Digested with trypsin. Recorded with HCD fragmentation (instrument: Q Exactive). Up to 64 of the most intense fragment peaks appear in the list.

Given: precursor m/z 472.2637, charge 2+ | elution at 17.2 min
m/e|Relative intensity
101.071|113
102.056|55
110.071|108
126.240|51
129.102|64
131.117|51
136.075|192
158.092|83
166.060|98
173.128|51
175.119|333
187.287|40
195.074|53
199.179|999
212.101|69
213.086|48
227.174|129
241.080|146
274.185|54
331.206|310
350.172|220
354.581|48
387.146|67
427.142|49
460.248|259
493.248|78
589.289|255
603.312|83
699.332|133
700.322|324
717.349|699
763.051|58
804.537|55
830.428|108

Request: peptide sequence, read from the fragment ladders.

For the precursor at m/z 472.2637 in charge state 2+, the neutral mass is 942.513 Da.

Take water plus a proton (19.018) as the start and read the y series from the C-terminus:
y1 175.119: +156.101 = R
y2 274.185: +99.066 = V
y3 331.206: +57.021 = G
y4 460.248: +129.042 = E
y5 589.289: +129.041 = E
y6 717.349: +128.060 = Q
y7 830.428: +113.079 = L/I
From the final y ion to the full peptide (MH+): 113.09 = L/I

Peptide match LIQEEGVR; calc. mass 942.513 Da. These steps cannot tell L from I.

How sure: 99%
Interpreted peaks:
y1 +R: 175.119
y2 +V: 274.185
y3 +G: 331.206
y4 +E: 460.248
y5 +E: 589.289
y6 +Q: 717.349
y7 +I: 830.428
b2 +LI: 227.174
y1-NH3: 158.092
y6-H2O: 699.332
y6-NH3: 700.322
y6-H2O++: 350.172
a2: 199.179
QEE internal: 387.146
Imm-Q: 101.071
Imm-E: 102.056